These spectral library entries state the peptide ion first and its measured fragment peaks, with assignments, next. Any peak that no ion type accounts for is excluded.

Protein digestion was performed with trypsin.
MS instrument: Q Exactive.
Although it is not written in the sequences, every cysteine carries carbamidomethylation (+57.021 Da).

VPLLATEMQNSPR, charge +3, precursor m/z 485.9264
101.071 24 Imm-Q
102.055 23 Imm-E
169.134 21 a2
175.119 34 y1
197.129 20 b2
255.145 25 y2-NH3
272.172 23 y2
324.229 27 int. PLL
359.204 26 y3
395.267 27 int. PLLA
456.220 20 y4-NH3
473.247 100 y4
577.370 21 b6-H2O
584.280 64 y5-NH3
601.306 71 y5
706.414 20 b7-H2O
724.422 22 b7
732.346 20 y6
Reliability: 99%

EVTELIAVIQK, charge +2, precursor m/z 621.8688
101.070 19 Imm-Q
102.055 36 a1
129.102 30 y1-H2O
130.086 18 y1-NH3
147.112 18 y1
201.123 100 a2
203.101 20 int. TE-CO
211.107 18 b2-H2O
213.086 18 int. TE-H2O
214.154 13 int. IQ-CO
229.117 29 b2
231.097 45 int. TE
242.149 19 int. IQ
257.160 17 y2-H2O
258.144 30 y2-NH3
275.171 21 y2
284.195 14 int. IAV
312.154 22 b3-H2O
341.218 32 int. VIQ
344.180 14 int. TEL
388.254 30 y3
441.198 12 b4-H2O
487.321 12 y4
558.359 36 y5
671.439 19 y6
784.526 22 y7
Reliability: 99%

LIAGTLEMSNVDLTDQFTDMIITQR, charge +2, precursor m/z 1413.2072
199.181 13 a2
303.178 11 y2
325.188 16 int. ITQ-H2O
343.199 20 int. ITQ
404.226 68 y3
456.283 10 b5
517.310 76 y4
630.394 25 y5
761.436 80 y6
876.461 17 y7
977.500 30 y8
1124.573 15 y9
1252.643 68 y10
1367.661 65 y11
1468.714 100 y12
1696.826 99 y14
1795.880 38 y15
2257.065 25 y19
Reliability: 99%

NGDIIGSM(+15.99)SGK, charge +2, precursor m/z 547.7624
129.102 19 y1-H2O
144.077 9 a2
147.113 15 y1
155.045 13 b2-NH3
172.072 100 b2
270.073 17 b3-NH3
287.099 88 b3
291.167 26 y3
518.258 60 y6-CH4SO
525.230 16 y5
582.258 60 y6
631.341 63 y7-CH4SO
695.343 30 y7
Reliability: 99%